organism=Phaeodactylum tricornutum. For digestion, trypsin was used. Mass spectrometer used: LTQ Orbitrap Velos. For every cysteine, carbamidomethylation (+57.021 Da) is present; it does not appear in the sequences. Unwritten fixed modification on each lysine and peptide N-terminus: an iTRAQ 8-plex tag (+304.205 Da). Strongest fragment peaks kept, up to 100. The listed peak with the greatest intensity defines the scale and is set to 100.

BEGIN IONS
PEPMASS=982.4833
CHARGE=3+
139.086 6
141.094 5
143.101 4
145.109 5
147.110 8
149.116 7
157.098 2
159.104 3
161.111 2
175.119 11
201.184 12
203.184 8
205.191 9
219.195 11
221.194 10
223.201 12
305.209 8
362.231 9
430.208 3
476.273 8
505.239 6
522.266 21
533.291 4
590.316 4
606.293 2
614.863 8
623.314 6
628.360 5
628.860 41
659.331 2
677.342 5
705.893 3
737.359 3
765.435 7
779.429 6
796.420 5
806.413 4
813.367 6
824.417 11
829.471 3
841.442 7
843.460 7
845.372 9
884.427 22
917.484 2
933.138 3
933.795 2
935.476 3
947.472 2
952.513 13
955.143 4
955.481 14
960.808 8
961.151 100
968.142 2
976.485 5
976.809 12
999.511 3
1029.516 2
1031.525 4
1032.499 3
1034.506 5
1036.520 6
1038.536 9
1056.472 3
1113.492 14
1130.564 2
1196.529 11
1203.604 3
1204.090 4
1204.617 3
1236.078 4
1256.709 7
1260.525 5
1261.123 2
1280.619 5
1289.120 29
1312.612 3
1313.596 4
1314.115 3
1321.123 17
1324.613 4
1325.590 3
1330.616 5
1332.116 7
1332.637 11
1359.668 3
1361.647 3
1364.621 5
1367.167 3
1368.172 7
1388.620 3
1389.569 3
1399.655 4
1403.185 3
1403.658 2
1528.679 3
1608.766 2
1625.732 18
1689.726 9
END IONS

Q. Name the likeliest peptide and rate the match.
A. GNGGSFKPGFQM(ox)GGDFNTPSYR
Confidence: secure

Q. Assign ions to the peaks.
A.
175.119 → y1
522.266 → y4
623.314 → y5
737.359 → y6
884.427 → y7
1056.472 → y9
1113.492 → y10
1260.525 → y11
1689.726 → y15
845.372 → y15^2
362.231 → b1
476.273 → b2
533.291 → b3
590.316 → b4
677.342 → b5
824.417 → b6
1256.709 → b7
628.860 → b7^2
705.893 → b9^2
779.429 → b10^2
843.460 → b11^2
1031.525 → b15^2
1261.123 → b19^2
505.239 → y4-17
606.293 → y5-17
1196.529 → y11-64
1528.679 → y14-64
1625.732 → y15-64
813.367 → y15-64^2
659.331 → b5-18
806.413 → b6-18
1203.604 → b18-18^2
1204.090 → b18-17^2
796.420 → a6
961.151 → precursor-64^3
976.485 → precursor-18^3
976.809 → precursor-17^3
430.208 → internal-PGFQ
305.209 → tag ion

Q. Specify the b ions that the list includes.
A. b1, b2, b3, b4, b5, b6, b7, b9, b10, b11, b15 and b19.

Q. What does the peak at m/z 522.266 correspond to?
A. The m/z 522.266 peak is y4, meaning the last 4 residues (PSYR), charge 1+.

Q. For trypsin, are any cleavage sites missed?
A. No, none.

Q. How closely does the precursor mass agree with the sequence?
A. Error in ppm: -3.6 (calculated m/z 982.4869).